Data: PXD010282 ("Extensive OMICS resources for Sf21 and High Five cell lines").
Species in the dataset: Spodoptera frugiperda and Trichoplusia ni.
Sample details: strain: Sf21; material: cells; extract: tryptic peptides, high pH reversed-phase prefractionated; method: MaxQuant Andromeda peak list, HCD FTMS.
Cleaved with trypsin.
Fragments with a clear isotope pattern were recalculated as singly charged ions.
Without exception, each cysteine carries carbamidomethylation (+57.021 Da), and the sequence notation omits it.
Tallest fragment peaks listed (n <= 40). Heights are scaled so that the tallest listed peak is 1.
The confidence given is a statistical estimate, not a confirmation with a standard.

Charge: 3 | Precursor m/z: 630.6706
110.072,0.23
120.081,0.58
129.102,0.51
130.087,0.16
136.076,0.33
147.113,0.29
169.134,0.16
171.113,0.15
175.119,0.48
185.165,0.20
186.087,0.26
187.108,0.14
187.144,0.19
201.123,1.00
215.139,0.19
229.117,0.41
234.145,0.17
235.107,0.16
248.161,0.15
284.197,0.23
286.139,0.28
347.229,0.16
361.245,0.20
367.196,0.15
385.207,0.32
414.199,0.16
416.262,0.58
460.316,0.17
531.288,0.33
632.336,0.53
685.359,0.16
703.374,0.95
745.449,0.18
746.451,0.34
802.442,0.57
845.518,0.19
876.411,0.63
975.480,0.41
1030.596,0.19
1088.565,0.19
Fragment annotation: [(175.119, "y1+"), (416.262, "y4+"), (531.288, "y5+"), (632.336, "y6+"), (703.374, "y7+"), (802.442, "y8+"), (876.411, "b7+"), (975.480, "b8+"), (1088.565, "b9+"), (685.359, "y7-H2O+"), (171.113, "int VA"), (284.197, "int LVA"), (286.139, "int DVA"), (120.081, "immonium F")]
Candidates:
1. FKEEQVDVLVATDVAAR	98%
Elemental formula: C83H136N22O28; Mass error: +0.3 ppm; Measured neutral mass: 1888.990 Da